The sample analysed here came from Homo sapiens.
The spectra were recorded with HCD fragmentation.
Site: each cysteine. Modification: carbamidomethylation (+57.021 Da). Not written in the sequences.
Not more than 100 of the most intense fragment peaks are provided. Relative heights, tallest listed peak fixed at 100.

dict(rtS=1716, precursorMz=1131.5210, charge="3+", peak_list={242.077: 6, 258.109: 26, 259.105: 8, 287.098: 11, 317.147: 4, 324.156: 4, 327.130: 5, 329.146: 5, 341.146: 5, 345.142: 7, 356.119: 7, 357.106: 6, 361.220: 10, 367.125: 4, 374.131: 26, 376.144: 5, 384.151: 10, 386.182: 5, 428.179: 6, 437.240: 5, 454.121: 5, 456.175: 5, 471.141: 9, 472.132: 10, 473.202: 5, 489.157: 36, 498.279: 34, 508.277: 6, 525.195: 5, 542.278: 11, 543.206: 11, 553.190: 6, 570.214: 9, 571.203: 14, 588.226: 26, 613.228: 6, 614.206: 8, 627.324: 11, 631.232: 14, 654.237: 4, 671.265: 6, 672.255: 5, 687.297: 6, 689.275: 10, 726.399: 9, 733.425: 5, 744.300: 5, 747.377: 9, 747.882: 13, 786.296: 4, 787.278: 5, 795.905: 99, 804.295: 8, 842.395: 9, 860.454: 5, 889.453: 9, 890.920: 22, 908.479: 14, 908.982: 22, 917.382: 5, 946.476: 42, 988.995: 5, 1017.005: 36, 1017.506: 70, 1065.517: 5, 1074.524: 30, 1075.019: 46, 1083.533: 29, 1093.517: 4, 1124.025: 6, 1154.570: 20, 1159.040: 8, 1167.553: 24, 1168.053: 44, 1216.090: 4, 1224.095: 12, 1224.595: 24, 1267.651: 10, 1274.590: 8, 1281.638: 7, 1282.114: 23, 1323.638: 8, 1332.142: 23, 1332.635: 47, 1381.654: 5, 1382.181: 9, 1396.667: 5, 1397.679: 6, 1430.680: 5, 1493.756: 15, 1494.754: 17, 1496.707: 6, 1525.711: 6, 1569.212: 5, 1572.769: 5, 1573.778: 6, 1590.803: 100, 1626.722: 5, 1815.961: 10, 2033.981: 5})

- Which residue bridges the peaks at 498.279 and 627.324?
  The observed gap, 129.045, agrees with the residue mass of glutamate (E), 129.043.

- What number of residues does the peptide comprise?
  Length: 31 residues.

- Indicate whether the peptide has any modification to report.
  Yes, report carbamylation on the N-terminus.

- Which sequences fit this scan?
  * (carb)-VDSGNDVTDIADDGCPKPPEIAHGYVEHSVR [99%]

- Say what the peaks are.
  1590.80 -> y14, 795.91 -> y14^2, 1017.51 -> y18^2+i, 1332.64 -> y24^2+i, 1075.02 -> y19^2+i, 1168.05 -> y21^2+i, 946.48 -> y8, 1017.01 -> y18^2, 498.28 -> y4, 1074.52 -> y19^2, 1083.53 -> y9, 374.13 -> DSGN internal, 258.11 -> b2, 1224.60 -> y22^2+i, 1167.55 -> y21^2, 1332.14 -> y24^2, 908.98 -> y16^2+i, 1154.57 -> y10, 1494.75 -> y13+i, 1493.76 -> y13, 908.48 -> y16^2, 631.23 -> b6, 747.88 -> y13^2+i, 1224.10 -> y22^2, 627.32 -> y5, 287.10 -> GND internal, 384.15 -> b4-H2O, 1267.65 -> y11, 361.22 -> y3, 1815.96 -> y16, 747.38 -> y13^2, 726.40 -> y6, 889.45 -> y7, 1159.04 -> y21-NH3^2, 259.11 -> SGN internal, 614.21 -> b6-NH3, 345.14 -> b3, 1573.78 -> y14-NH3, 613.23 -> b6-H2O, 508.28 -> PPEIA internal, 1381.65 -> y25^2, 327.13 -> b3-H2O, 1065.52 -> y9-H2O, 1430.68 -> y26-NH3^2, 437.24 -> PPEI internal, 329.15 -> NDV internal, 324.16 -> PPE internal, 317.15 -> a3

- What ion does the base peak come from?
  You are looking at y14 at m/z 1590.803, which corresponds to the last 14 residues (PPEIAHGYVEHSVR), charge 1+.